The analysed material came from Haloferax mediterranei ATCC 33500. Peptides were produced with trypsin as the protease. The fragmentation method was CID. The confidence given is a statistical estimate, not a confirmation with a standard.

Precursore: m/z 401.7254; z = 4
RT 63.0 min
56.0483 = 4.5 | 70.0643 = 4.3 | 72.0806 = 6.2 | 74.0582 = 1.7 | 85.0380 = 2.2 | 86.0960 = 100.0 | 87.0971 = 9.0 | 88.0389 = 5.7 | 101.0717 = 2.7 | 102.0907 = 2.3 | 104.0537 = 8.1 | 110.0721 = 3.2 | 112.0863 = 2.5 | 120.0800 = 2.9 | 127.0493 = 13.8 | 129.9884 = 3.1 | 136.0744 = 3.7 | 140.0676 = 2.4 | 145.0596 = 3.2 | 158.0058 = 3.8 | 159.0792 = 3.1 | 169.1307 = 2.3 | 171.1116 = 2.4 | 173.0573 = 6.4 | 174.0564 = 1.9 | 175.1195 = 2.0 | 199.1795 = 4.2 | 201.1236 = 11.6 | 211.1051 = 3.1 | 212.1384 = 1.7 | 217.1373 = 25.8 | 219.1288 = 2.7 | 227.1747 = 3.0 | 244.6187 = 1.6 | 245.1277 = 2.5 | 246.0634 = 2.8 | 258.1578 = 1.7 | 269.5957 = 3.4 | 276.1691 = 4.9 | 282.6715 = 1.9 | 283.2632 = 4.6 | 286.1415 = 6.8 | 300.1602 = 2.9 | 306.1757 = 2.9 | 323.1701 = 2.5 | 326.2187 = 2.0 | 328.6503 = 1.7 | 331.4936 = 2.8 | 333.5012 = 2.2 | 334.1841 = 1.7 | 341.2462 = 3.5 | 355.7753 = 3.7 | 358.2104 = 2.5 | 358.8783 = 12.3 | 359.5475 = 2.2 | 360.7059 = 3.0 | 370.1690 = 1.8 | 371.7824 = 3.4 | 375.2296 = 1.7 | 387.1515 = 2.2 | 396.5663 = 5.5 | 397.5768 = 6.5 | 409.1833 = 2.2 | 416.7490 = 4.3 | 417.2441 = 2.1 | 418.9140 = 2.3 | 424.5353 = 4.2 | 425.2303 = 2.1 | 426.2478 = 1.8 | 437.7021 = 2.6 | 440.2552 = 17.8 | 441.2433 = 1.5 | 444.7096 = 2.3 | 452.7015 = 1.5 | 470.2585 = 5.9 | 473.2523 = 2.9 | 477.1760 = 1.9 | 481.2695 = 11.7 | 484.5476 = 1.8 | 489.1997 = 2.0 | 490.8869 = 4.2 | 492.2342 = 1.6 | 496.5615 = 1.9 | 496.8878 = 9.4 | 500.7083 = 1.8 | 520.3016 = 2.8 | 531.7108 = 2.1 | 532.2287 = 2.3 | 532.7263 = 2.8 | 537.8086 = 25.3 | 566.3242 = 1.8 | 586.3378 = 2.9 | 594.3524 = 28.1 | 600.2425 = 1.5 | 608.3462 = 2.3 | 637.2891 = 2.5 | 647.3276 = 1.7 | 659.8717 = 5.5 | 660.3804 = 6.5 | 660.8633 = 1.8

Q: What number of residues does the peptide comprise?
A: Its length is 14 residues.

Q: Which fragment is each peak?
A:
| m/z | ion |
|---|---|
| 175.12 | y1 +R |
| 426.25 | y4 +PGP |
| 416.75 | y7^2 +IHR |
| 481.27 | y8^2 +E |
| 537.81 | y9^2 +L |
| 358.88 | y9^3 |
| 594.35 | y10^2 +L |
| 396.57 | y10^3 |
| 659.87 | y11^2 +M |
| 440.26 | y11^3 |
| 173.06 | b2 +GD |
| 286.14 | b3 +I |
| 145.06 | a2 |
| 199.18 | LL-28 internal |
| 227.17 | LL internal |
| 70.06 | immonium P |
| 86.10 | immonium L/I |
| 88.04 | immonium D |
| 104.05 | immonium M |
| 110.07 | immonium H |
| 112.09 | immonium R-17 |

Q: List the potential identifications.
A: GDIMLLEIHRPGPR - very strong